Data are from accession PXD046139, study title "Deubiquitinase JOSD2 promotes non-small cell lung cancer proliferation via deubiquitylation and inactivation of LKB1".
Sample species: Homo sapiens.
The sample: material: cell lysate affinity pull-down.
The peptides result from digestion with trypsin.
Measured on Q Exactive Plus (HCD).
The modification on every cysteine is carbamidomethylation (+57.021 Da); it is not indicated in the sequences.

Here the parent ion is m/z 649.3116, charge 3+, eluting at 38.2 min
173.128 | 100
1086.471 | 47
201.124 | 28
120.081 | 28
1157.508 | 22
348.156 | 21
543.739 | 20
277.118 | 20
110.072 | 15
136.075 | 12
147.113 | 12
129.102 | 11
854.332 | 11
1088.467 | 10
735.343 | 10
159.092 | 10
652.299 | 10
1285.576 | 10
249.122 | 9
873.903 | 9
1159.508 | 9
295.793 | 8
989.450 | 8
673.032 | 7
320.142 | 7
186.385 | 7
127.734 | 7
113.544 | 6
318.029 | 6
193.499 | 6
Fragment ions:
147.113 → y1 +K
1086.471 → y9
543.739 → y9 2+
1157.508 → y10 +A
1285.576 → y11 +Q
735.343 → y13 2+ +AL
201.124 → b2 +TV
129.102 → y1-H2O
173.128 → a2
249.122 → internal-FE-CO
277.118 → internal-FE
348.156 → internal-FEA
110.072 → Imm-H
120.081 → Imm-F
Ranking: {"TVFEALQAPACHEN(+0.98)MVK": "fair"}
Observed mass: 1944.913 Da